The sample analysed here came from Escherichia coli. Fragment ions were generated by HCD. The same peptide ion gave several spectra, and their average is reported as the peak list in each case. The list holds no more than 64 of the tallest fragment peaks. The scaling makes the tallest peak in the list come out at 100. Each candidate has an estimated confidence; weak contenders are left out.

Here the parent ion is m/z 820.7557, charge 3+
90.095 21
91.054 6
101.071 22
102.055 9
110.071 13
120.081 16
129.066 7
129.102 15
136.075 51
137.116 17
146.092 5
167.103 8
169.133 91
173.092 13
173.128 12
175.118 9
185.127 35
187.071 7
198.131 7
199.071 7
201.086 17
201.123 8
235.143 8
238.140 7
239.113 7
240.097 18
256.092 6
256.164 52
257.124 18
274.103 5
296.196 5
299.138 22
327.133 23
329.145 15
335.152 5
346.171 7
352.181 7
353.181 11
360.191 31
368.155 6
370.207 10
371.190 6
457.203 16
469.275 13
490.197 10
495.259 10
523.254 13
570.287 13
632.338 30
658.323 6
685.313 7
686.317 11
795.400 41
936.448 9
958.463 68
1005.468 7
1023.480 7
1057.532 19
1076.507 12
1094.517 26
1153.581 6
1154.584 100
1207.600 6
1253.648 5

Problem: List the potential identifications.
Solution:
* AEQQLDK[+8.0142]DSAIVPVYYYVNAR[+10.0083] | firm, 99%

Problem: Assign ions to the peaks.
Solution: 101.071 imm Q | 102.055 imm E | 136.075 imm Y | 173.092 a2 | 185.127 y1 | 201.086 b2 | 235.143 y4²⁺ | 256.092 internal DSA-H2O | 256.164 y2 | 257.124 internal QQ | 274.103 internal DSA | 296.196 internal VPV | 299.138 internal YY-CO | 327.133 internal YY | 329.145 b3 | 353.181 y3-NH3 | 360.191 internal PVY | 370.207 y3 | 457.203 b4 | 469.275 y4 | 490.197 internal YYY | 523.254 internal PVYY | 570.287 b5 | 632.338 y5 | 685.313 b6 | 686.317 internal PVYYY | 795.400 y6 | 936.448 b8 | 958.463 y7 | 1005.468 b9-H2O | 1023.480 b9 | 1057.532 y8 | 1076.507 b10-H2O | 1094.517 b10 | 1154.584 y9 | 1207.600 b11 | 1253.648 y10